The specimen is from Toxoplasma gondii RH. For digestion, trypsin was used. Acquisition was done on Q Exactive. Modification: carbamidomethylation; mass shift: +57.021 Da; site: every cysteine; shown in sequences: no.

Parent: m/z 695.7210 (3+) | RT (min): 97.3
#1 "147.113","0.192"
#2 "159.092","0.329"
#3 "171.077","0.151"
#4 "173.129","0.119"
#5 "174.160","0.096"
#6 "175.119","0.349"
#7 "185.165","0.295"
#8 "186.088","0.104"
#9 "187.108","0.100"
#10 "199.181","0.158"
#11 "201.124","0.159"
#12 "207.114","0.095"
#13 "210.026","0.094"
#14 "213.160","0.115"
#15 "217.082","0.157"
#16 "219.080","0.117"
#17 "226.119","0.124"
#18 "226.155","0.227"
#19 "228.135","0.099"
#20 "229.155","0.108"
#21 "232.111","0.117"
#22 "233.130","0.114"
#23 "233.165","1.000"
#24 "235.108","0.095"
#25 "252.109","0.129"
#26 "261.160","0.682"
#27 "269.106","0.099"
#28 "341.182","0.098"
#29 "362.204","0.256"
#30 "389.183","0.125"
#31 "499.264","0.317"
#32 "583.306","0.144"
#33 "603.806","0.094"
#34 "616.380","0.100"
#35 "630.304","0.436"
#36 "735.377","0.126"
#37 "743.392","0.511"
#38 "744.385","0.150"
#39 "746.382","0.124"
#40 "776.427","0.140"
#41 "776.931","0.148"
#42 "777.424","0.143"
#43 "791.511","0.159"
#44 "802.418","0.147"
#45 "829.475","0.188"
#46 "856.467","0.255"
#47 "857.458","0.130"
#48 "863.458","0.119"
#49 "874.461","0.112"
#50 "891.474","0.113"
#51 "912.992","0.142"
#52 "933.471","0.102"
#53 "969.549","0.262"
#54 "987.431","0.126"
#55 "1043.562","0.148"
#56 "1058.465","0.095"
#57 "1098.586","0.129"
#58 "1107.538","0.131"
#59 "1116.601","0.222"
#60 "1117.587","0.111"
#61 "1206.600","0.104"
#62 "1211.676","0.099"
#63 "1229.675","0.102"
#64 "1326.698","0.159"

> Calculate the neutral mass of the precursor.
Applying (m/z − 1.00728) × 3 yields 2084.141 Da.

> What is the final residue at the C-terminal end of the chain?
Lysine, K.

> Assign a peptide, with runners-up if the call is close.
FLVSSPKDIELLLMHNTK
Estimated probability: 0.99
Lower-ranked matches: nothing close

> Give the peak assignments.
- y1, 147.113
- int LV-CO, 185.165
- int VS, 187.108
- int LV, 213.160
- int PK, 226.155
- a2, 233.165
- int HN, 252.109
- b2, 261.160
- int MH, 269.106
- int PKD, 341.182
- y3, 362.204
- y4, 499.264
- int PKDIE, 583.306
- y5, 630.304
- y6, 743.392
- y13(2+), 776.427
- y13(2+)+i, 776.931
- y7, 856.467
- y15(2+), 863.458
- b8, 874.461
- y16(2+), 912.992
- y8, 969.549
- y9, 1098.586
- b10, 1116.601
- y10, 1211.676
- b11, 1229.675
- y11, 1326.698

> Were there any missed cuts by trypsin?
1 (after K7).

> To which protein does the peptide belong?
Ribosomal protein L32, putative (BN1205_108820, B6KLD4), residues 76 to 93.

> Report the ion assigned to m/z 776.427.
That's y13(2+) at m/z 776.427, in other words the last 13 residues (PKDIELLLMHNTK), charge 2+.

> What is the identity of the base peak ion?
For m/z 233.165, the assignment is a2: the first 2 residues (FL), charge 1+, minus CO.